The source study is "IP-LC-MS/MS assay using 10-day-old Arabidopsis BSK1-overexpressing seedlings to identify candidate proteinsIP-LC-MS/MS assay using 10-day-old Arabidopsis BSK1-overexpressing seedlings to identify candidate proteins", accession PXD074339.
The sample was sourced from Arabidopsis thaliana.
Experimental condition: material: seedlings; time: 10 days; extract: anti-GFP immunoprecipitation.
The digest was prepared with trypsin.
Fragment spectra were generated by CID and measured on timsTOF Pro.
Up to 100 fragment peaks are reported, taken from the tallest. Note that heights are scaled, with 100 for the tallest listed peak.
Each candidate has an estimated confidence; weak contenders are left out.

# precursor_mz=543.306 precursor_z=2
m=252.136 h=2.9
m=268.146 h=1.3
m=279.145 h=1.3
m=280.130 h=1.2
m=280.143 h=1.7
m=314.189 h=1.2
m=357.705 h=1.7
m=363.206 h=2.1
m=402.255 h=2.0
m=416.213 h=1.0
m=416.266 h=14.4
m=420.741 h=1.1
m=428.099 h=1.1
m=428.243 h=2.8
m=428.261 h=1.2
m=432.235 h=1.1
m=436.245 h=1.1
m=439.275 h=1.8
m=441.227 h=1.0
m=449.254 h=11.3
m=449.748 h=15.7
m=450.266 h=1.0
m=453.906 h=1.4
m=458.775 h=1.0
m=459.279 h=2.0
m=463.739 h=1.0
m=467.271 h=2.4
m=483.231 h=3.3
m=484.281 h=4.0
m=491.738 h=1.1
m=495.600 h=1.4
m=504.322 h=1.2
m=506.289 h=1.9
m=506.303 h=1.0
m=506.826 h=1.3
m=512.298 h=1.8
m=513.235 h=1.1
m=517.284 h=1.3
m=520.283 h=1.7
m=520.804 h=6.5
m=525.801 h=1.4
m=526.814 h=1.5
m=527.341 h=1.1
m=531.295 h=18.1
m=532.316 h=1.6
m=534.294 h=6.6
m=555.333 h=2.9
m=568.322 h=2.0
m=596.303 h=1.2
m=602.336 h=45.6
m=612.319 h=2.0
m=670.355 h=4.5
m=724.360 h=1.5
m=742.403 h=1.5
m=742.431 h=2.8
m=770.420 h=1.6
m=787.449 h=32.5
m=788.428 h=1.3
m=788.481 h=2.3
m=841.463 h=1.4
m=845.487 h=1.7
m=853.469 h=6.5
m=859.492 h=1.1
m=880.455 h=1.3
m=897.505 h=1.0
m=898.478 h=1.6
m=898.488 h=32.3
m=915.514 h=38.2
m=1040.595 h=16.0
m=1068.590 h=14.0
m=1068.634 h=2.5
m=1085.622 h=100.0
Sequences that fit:
* GIQK[+57.0215]ADIQR	90%
Mods: carbamidomethylation on K4; Elemental formula: C45H80N16O15; Intensity explained: 64%; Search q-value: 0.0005; Precursor neutral mass: 1084.597 Da
Fragment matches:
mz,ion
416.266,y3
449.254,y7-H2O++
449.748,y7-NH3++
467.271,b4-NH3
506.289,y8-NH3++
531.295,y4
555.333,b5
602.336,y5
670.355,b6
770.420,y6-NH3
787.449,y6
897.505,y7-H2O
898.478,y7-NH3
915.514,y7
1085.622,parent